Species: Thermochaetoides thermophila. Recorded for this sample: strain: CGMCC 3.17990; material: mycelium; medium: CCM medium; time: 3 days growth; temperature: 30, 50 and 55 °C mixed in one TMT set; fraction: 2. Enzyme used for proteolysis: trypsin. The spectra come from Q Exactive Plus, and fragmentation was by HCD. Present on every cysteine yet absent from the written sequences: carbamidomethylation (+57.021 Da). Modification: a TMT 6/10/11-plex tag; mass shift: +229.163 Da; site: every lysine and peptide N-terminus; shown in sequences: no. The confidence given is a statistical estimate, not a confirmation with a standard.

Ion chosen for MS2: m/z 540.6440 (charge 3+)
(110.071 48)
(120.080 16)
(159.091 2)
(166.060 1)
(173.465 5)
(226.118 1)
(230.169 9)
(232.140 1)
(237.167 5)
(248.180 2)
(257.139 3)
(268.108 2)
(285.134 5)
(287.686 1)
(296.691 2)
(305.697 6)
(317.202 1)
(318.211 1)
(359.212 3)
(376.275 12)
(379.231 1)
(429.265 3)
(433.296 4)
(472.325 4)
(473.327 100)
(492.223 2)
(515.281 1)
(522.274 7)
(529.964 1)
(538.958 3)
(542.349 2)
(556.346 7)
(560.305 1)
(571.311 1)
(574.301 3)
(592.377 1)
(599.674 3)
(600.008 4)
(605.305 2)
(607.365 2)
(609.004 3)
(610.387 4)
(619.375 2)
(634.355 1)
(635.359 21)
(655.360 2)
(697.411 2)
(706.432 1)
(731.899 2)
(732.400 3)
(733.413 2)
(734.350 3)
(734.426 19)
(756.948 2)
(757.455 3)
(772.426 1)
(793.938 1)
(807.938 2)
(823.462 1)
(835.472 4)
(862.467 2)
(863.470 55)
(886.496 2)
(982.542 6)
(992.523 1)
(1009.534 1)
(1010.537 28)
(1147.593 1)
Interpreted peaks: y1 (376.275), y2 (473.327), y2²⁺ (237.167), y3 (610.387), y3²⁺ (305.697), y4 (757.455), y4²⁺ (379.231), y5 (886.496), b1 (359.212), b2 (522.274), b3 (635.359), b4 (734.426), b5 (863.470), b6 (1010.537), b7 (1147.593), b7²⁺ (574.301), y3-H2O (592.377), b6-H2O (992.523), a3 (607.365), a4 (706.432), a5 (835.472), a6 (982.542), internal-FH-CO (257.139), internal-FH (285.134), imm. H (110.071), imm. F (120.080), tag ion (230.169)
Proposed sequence: EYLVEFHPK
Probability correct: 0.99
Modifications: only the fixed ones; Molecular formula: C72[13C]8H120N14[15N]2O19; Calculated mass: 1618.9125 Da; Share of listed intensity explained: 81%; Bonds covered: 8 of 8; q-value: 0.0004; Source protein: Cytochrome c oxidase-like protein (CTHT_0014210, G0S1N2); Protein positions: 196-204
Probable second peptide in the scan: GAAPEVKPQGFWGK, charge 4, m/z 540.57; its peaks: b3 (429.265), y2 (433.296), y3 (619.375), b5 (655.360), y5 (823.462)